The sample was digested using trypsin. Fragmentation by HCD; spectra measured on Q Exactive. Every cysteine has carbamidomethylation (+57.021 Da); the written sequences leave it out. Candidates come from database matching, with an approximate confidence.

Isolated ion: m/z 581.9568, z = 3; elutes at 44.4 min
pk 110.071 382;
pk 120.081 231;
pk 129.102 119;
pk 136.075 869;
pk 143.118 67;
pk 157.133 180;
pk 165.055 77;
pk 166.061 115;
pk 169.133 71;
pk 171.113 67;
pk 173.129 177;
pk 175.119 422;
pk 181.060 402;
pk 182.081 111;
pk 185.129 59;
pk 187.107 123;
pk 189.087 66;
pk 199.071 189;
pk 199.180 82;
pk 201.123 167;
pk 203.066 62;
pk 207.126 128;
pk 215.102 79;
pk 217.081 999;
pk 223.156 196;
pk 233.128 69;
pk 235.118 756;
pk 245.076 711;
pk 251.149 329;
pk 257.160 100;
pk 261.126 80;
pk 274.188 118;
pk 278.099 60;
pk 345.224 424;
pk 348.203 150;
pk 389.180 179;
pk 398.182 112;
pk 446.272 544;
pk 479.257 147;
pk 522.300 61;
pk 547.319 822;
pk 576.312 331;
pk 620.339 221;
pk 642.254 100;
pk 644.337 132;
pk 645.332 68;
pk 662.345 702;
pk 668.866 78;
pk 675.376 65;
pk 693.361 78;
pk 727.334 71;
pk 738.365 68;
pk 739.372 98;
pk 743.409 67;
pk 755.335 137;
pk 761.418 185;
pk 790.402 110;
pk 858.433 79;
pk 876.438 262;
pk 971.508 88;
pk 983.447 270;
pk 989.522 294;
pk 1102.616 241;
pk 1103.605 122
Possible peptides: {"DEYPHLLDVDTTAVR": "99%"}
Mods: none | Formula: C76H118N20O27 | Cleavages seen: 13 of 14 | Observed mass: 1742.849 Da | Residues the ladder does not order: D1-E2
Annotation:
pk 110.071 382 "imm(H)";
pk 120.081 231 "?";
pk 129.102 119 "?";
pk 136.075 869 "imm(Y)";
pk 143.118 67 "AV-CO internal";
pk 157.133 180 "?";
pk 165.055 77 "?";
pk 166.061 115 "?";
pk 169.133 71 "?";
pk 171.113 67 "AV internal";
pk 173.129 177 "?";
pk 175.119 422 "y1";
pk 181.060 402 "?";
pk 182.081 111 "?";
pk 185.129 59 "?";
pk 187.107 123 "DV-CO internal";
pk 189.087 66 "?";
pk 199.071 189 "?";
pk 199.180 82 "?";
pk 201.123 167 "?";
pk 203.066 62 "?";
pk 207.126 128 "?";
pk 215.102 79 "DV internal";
pk 217.081 999 "a2";
pk 223.156 196 "HL-CO internal";
pk 233.128 69 "?";
pk 235.118 756 "PH internal";
pk 245.076 711 "b2";
pk 251.149 329 "HL internal";
pk 257.160 100 "y2-NH3";
pk 261.126 80 "?";
pk 274.188 118 "y2";
pk 278.099 60 "?";
pk 345.224 424 "y3";
pk 348.203 150 "PHL internal";
pk 389.180 179 "?";
pk 398.182 112 "YPH internal";
pk 446.272 544 "y4";
pk 479.257 147 "HLLD internal";
pk 522.300 61 "?";
pk 547.319 822 "y5";
pk 576.312 331 "PHLLD internal";
pk 620.339 221 "y11++";
pk 642.254 100 "b5";
pk 644.337 132 "y6-H2O";
pk 645.332 68 "?";
pk 662.345 702 "y6";
pk 668.866 78 "y12++";
pk 675.376 65 "?";
pk 693.361 78 "?";
pk 727.334 71 "?";
pk 738.365 68 "?";
pk 739.372 98 "?";
pk 743.409 67 "y7-H2O";
pk 755.335 137 "b6";
pk 761.418 185 "y7";
pk 790.402 110 "?";
pk 858.433 79 "y8-H2O";
pk 876.438 262 "y8";
pk 971.508 88 "y9-H2O";
pk 983.447 270 "b8";
pk 989.522 294 "y9";
pk 1102.616 241 "y10";
pk 1103.605 122 "?"